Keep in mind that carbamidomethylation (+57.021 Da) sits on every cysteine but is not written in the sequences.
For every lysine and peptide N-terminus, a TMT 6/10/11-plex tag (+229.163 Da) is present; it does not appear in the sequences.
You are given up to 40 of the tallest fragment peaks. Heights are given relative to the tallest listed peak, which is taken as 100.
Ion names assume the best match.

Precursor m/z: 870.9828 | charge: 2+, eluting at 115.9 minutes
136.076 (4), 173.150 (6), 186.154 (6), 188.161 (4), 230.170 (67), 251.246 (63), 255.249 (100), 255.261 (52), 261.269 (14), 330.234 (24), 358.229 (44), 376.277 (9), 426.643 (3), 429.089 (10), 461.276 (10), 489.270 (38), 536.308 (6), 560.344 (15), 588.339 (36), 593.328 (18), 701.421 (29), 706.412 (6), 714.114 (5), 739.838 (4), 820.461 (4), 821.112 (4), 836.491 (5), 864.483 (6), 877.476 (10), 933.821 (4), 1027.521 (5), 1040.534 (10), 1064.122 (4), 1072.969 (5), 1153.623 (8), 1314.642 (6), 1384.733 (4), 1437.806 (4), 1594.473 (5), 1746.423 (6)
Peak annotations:
  376.28 y1 +K
  536.31 y2 +C
  593.33 y3 +G
  706.41 y4 +I
  820.46 y5 +N
  877.48 y6 +G
  1040.53 y7 +Y
  1153.62 y8 +L
  358.23 b1 +Q
  489.27 b2 +M
  588.34 b3 +V
  701.42 b4 +L
  864.48 b5 +Y
  330.23 a1
  461.28 a2
  560.34 a3
  836.49 a5
  136.08 Y immonium
  230.17 intact tag
Putative peptide: QMVLYGNIGCK
Match confidence: very strong
Theoretical neutral mass: 1739.9468 Da
Error: +2.4 ppm
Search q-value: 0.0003
From protein: Formimidoyltransferase-cyclodeaminase (A0A3Q2GP33)
Measured neutral mass: 1739.951 Da
Order not fixed by the main ion series: none

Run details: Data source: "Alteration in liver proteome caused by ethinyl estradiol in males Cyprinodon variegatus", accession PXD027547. Sampled organism(s): Cyprinodon variegatus. Sample conditions: run type: fraction series; material: liver; sex: male; TMT mix: 5 ethinyl estradiol 100 ng/L pools and 5 solvent control (DMSO) pools; time: 7 days exposure. The peptides result from digestion with trypsin. Analysis was carried out on LTQ Orbitrap Elite.